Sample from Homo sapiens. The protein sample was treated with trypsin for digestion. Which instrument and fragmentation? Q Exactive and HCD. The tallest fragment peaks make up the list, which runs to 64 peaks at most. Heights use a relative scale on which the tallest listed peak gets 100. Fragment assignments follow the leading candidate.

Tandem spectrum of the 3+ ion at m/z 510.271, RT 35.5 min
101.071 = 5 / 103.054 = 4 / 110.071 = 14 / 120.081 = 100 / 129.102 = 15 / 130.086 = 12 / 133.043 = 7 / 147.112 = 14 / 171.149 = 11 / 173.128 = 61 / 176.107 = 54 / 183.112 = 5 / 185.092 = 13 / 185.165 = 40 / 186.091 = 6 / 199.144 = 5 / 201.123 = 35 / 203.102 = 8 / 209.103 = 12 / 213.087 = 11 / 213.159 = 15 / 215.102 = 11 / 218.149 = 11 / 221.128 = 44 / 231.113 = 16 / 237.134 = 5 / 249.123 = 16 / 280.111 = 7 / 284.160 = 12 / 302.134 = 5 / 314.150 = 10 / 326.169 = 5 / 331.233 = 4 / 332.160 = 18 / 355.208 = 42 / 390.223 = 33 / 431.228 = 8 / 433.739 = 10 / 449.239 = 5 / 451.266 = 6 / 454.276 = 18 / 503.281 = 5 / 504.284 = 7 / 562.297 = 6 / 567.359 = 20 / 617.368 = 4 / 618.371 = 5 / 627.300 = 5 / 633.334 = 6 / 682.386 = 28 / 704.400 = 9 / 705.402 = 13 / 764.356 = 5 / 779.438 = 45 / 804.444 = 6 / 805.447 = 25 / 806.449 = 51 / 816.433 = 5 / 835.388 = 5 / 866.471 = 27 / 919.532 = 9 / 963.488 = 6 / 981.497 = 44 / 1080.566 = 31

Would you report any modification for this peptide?
Negative.

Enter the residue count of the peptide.
Residues: 14.

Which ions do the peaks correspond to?
mz,ion
147.112,y(1) +K
218.149,y(2) +A
355.208,y(3) +H
454.276,y(4) +V
567.359,y(5) +L
682.386,y(6) +D
779.438,y(7) +P
390.223,y(7)++
866.471,y(8) +S
433.739,y(8)++
981.497,y(9) +D
1080.566,y(10) +V
249.123,b(2) +FT
449.239,b(4) +TV
129.102,y(1)-H2O
130.086,y(1)-NH3
201.123,y(2)-NH3
963.488,y(9)-H2O
231.113,b(2)-H2O
332.160,b(3)-H2O
431.228,b(4)-H2O
221.128,a(2)
171.149,int VV-CO
185.092,int SP
185.165,int LV-CO
199.144,int VV
203.102,int TT
209.103,int HA
213.087,int PD
213.159,int LV
215.102,int VD
237.134,int VH
302.134,int VDS
326.169,int PDL
562.297,int PDLVH
633.334,int PDLVHA
110.071,imm. H
120.081,imm. F

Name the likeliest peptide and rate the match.
FTTVVDSPDLVHAK
Estimated probability: 0.99